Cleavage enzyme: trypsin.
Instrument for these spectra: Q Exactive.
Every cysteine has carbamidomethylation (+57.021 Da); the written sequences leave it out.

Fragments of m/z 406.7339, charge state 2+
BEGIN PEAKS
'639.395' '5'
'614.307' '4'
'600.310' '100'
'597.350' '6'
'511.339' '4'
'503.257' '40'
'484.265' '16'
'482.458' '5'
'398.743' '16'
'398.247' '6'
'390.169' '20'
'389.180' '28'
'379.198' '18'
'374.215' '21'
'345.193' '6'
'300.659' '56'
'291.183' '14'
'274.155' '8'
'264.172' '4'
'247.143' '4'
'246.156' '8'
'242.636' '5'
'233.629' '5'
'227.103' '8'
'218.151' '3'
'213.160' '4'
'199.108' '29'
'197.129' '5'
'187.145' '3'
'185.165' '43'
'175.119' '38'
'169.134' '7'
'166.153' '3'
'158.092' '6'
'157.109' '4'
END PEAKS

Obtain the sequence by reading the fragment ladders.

The precursor m/z of 406.7339 at charge 2+ translates to a neutral mass of 811.453 Da.

y ions read from the C-terminal end; the starting point is water plus a proton (19.018):
y1 175.119: +156.101 = R
y2 246.156: +71.037 = A
y3 374.215: +128.059 = Q
y4 503.257: +129.042 = E
y5 600.310: +97.053 = P
From the last y ion up to MH+: 212.15 = a gap consistent with L/I + V

Combined: (212.15 Da)PEQAR. These steps give only the mass of each gap.

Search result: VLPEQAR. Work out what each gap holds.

VL accounts for the 212.15 gap (calc. 212.152).
The peptide's calculated mass is 811.455 Da.

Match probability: 99%
Assigned peaks: y1-H2O 157.109 | y1-NH3 158.092 | y1 175.119 | a2 185.165 | int PE-CO 199.108 | b2 213.160 | int PE 227.103 | y2 246.156 | y5++ 300.659 | y3 374.215 | y4 503.257 | y5 600.310